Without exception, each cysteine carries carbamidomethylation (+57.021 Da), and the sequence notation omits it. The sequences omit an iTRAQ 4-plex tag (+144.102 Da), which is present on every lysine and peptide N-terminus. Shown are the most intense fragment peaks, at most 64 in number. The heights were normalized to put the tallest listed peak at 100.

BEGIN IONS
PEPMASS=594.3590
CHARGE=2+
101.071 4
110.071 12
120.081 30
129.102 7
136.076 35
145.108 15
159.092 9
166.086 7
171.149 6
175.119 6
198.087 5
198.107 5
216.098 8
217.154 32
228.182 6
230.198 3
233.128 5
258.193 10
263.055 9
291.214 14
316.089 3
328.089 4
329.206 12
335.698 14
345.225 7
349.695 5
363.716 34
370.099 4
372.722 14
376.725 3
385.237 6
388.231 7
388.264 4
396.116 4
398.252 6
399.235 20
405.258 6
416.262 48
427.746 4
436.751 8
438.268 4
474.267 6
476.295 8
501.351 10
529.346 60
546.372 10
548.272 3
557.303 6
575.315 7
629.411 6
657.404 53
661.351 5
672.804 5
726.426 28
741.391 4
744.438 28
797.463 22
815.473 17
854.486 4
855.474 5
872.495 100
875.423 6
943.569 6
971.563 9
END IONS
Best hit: ISALQSAGVVV, probability 99%
PTMs: only the fixed ones | Precursor mass error: -0.7 ppm | Explained intensity: 58% | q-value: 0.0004 | Protein: Succinate--CoA ligase [ADP/GDP-forming] subunit alpha, mitochondrial (Suclg1, Q9WUM5) | Location: 315-325 | Neutral mass: 1186.703 Da | Specificity: one end was not made by the enzyme
Annotated peaks: 217.154 y2 | 258.193 b1 | 345.225 b2 | 416.262 b3 | 529.346 b4 | 657.404 b5 | 744.438 b6 | 815.473 b7 | 872.495 b8 | 971.563 b9 | 398.252 b3-H2O | 726.426 b6-H2O | 797.463 b7-H2O | 854.486 b8-H2O | 855.474 b8-NH3 | 230.198 a1 | 388.264 a3 | 501.351 a4 | 629.411 a5 | 943.569 a9 | 198.087 int QS-H2O | 216.098 int QS | 101.071 Q immonium | 145.108 tag ion

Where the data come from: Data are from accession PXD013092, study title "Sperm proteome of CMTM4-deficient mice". Organism(s): Mus musculus. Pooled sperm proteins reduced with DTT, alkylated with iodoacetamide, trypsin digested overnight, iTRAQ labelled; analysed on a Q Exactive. Conditions of this sample: material: sperm; itraq mix: Cmtm4 knockout and wild type. The digesting enzyme was trypsin. Analysis was carried out on Q Exactive.